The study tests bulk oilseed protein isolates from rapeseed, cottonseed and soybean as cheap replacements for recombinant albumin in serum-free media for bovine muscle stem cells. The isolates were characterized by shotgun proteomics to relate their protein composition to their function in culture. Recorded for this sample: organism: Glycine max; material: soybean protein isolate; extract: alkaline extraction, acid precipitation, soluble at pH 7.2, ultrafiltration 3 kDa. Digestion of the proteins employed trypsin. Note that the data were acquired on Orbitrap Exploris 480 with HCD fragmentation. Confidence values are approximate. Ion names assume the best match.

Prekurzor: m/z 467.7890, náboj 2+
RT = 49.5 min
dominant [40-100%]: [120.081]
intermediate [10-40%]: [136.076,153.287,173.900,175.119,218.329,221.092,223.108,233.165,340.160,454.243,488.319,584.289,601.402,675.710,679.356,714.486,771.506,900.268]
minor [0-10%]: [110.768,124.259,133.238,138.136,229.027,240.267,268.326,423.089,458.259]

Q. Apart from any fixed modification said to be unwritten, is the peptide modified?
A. Negative.

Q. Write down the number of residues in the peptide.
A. The peptide is 8 residues long.

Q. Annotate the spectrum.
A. y5 601.402 | imm(Y) 136.076 | y7 771.506 | y4 488.319 | b2 221.092 | y1 175.119 | y6 714.486

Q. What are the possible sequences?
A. YGILLVTR
How sure: 0.99

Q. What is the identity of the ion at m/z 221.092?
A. m/z 221.092 is assigned as b2, that is, the first 2 residues (YG), charge 1+.

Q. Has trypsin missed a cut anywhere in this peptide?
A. Zero.

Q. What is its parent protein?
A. Tripeptidyl-peptidase 2 (LOC100798235, I1MPM3, Glycine max), residues 1266 to 1273; it is shared, with other genes numbering 1.

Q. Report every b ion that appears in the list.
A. b2.